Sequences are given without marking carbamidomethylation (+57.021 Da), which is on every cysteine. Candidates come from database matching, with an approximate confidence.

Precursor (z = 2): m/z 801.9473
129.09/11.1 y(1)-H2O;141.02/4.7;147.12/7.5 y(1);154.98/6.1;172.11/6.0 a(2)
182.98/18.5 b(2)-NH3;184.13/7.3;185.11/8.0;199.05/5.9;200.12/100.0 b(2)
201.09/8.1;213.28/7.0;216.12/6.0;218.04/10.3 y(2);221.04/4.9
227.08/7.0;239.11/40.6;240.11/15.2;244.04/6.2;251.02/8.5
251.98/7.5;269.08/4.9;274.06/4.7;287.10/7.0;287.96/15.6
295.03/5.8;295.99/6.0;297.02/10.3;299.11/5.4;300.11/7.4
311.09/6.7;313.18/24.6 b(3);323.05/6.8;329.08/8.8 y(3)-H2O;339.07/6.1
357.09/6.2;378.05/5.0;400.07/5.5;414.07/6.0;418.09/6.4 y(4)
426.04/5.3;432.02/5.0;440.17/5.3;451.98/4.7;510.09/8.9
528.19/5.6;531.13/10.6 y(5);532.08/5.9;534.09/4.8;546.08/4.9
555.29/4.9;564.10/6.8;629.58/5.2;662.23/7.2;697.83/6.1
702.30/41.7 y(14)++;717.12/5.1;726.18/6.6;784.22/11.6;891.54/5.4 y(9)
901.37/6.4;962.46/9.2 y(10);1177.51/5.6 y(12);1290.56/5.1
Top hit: AQILSQASSSVLAQ[+0.9840]AK, probability 0.95
Calculated monoisotopic mass: 1601.8625 Da; Precursor error: +11.0 ppm; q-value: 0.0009

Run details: Species listed for the study: Vibrio cholerae O1 biovar El Tor str. N16961 and Vibrio phage ICP1_2006_E. Sample details: strain: ICP1_2006_Dha_E deltaCRISPR deltacas2-3; material: purified ICP1 virions; genotype: PLE-negative host; treatment: infection with ICP1_2006_Dha_E deltaCRISPR deltacas2-3 at MOI 2.5. Digestion: trypsin. Acquisition details: instrument Orbitrap Fusion Lumos, fragmentation HCD. Fragment m/z values are accurate only to about 0.5.